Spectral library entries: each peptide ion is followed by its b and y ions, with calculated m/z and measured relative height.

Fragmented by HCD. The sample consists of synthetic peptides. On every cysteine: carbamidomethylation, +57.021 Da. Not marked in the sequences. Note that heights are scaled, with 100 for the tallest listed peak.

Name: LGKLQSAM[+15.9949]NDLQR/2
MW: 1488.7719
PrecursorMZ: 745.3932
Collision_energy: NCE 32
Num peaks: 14
175.119 23 y(1)
299.208 44 b(3)
303.178 11 y(2)
412.292 100 b(4)
416.262 38 y(3)
540.350 32 b(5)
645.331 16 y(5)
660.340 31 y(11) 2+
688.851 39 y(12) 2+
792.367 12 y(6)
863.404 34 y(7)
950.436 94 y(8)
1078.495 91 y(9)
1191.579 58 y(10)

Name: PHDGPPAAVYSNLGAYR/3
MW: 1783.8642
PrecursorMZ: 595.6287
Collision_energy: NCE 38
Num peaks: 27
175.119 28 y(1)
235.119 18 b(2)
252.614 9 b(5) 2+
301.140 23 b(6) 2+
336.659 20 b(7) 2+
338.182 10 y(2)
350.146 17 b(3)
372.177 17 b(8) 2+
407.167 17 b(4)
409.219 9 y(3)
421.711 1 b(9) 2+
466.241 85 y(4)
504.220 28 b(5)
579.325 31 y(5)
601.273 3 b(6)
672.310 48 b(7)
693.368 36 y(6)
743.347 100 b(8)
780.400 83 y(7)
842.416 44 b(9)
844.413 2 y(16) 2+
943.463 72 y(8)
1005.479 2 b(10)
1042.532 10 y(9)
1113.569 4 y(10)
1184.606 3 y(11)
1206.554 1 b(12)

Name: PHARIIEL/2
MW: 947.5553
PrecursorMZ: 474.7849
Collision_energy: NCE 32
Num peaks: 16
132.102 19 y(1)
231.632 6 b(4) 2+
235.119 47 b(2)
261.145 3 y(2)
288.174 14 b(5) 2+
344.716 15 b(6) 2+
374.229 4 y(3)
409.238 22 b(7) 2+
426.259 100 y(7) 2+
462.257 7 b(4)
575.341 13 b(5)
643.414 11 y(5)
688.425 15 b(6)
714.451 98 y(6)
817.468 17 b(7)
851.510 57 y(7)

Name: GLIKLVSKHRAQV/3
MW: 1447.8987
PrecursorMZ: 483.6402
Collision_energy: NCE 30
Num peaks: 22
118.086 17 y(1)
171.113 23 b(2)
284.197 6 b(3)
305.675 52 y(5) 2+
369.722 4 y(6) 2+
413.238 14 y(7) 2+
462.772 15 y(8) 2+
473.283 19 y(4)
519.314 49 y(9) 2+
525.376 12 b(5)
566.869 5 b(10) 2+
583.362 100 y(10) 2+
610.342 49 y(5)
624.444 11 b(6)
639.904 80 y(11) 2+
666.417 7 b(12) 2+
711.476 7 b(7)
738.437 8 y(6)
825.469 15 y(7)
839.571 3 b(8)
924.537 5 y(8)
1037.621 3 y(9)

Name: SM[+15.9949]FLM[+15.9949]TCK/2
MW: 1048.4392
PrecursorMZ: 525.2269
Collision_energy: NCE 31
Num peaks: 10
147.113 7 y(1)
235.075 47 b(2)
307.143 14 y(2)
382.143 16 b(3)
408.191 31 y(3)
481.711 5 y(7) 2+
495.227 3 b(4)
555.227 30 y(4)
668.311 37 y(5)
815.379 100 y(6)

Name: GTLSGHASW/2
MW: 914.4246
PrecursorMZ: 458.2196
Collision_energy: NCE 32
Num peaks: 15
159.076 61 b(2)
205.097 44 y(1)
272.160 2 b(3)
292.129 20 y(2)
356.175 6 b(8) 2+
359.193 4 b(4)
363.166 3 y(3)
379.185 15 y(7) 2+
500.225 23 y(4)
553.273 31 b(6)
557.247 29 y(5)
624.310 5 b(7)
644.279 100 y(6)
711.342 8 b(8)
757.363 40 y(7)

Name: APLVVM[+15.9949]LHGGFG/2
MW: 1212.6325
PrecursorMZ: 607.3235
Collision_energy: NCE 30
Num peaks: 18
169.097 83 b(2)
223.108 11 y(2)
282.181 79 b(3)
337.151 7 y(4)
381.250 35 b(4)
474.210 35 y(5)
480.318 6 b(5)
496.273 16 b(10) 2+
523.279 3 y(10) 2+
569.807 4 b(11) 2+
571.805 98 y(11) 2+
587.294 16 y(6)
627.353 5 b(6)
734.329 34 y(7)
833.397 100 y(8)
932.466 76 y(9)
1045.550 46 y(10)
1142.603 5 y(11)

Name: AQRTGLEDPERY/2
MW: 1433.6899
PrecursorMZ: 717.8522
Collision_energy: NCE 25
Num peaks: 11
338.182 4 y(2)
356.204 2 b(3)
564.278 99 y(4)
618.304 1 y(10) 2+
627.315 8 b(11) 2+
679.305 4 y(5)
756.400 6 b(7)
871.427 100 b(8)
978.453 1 y(8)
1079.500 3 y(9)
1097.522 4 b(10)

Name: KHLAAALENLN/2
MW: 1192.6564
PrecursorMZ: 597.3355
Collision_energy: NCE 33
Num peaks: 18
133.061 79 y(1)
246.145 35 y(2)
266.161 15 b(2)
353.224 14 b(7) 2+
360.188 7 y(3)
379.245 24 b(3)
417.745 20 b(8) 2+
450.282 18 b(4)
474.767 78 b(9) 2+
489.230 3 y(4)
521.319 25 b(5)
531.309 24 b(10) 2+
592.357 40 b(6)
602.314 3 y(5)
705.441 44 b(7)
834.483 49 b(8)
948.526 100 b(9)
1061.610 23 b(10)

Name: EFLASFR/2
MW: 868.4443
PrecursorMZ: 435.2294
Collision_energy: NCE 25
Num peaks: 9
175.119 4 y(1)
277.118 13 b(2)
297.174 10 y(5) 2+
322.187 10 y(2)
390.202 2 b(3)
409.219 64 y(3)
480.257 100 y(4)
593.341 54 y(5)
740.409 2 y(6)

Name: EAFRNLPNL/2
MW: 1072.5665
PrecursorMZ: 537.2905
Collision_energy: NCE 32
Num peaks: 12
132.102 22 y(1)
201.087 4 b(2)
246.145 14 y(2)
343.198 64 y(3)
366.195 6 b(6) 2+
414.722 5 b(7) 2+
504.257 7 b(4)
618.299 37 b(5)
726.426 8 y(6)
731.383 100 b(6)
873.494 21 y(7)
942.479 35 b(8)

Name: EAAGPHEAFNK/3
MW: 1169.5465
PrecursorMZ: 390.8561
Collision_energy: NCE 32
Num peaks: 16
147.113 46 y(1)
201.087 9 b(2)
261.156 41 y(2)
373.185 100 y(6) 2+
408.224 15 y(3)
421.711 54 y(7) 2+
450.222 76 y(8) 2+
479.261 31 y(4)
485.741 43 y(9) 2+
521.259 4 y(10) 2+
563.257 31 b(6)
608.304 44 y(5)
692.300 4 b(7)
745.363 37 y(6)
842.416 4 y(7)
899.437 2 y(8)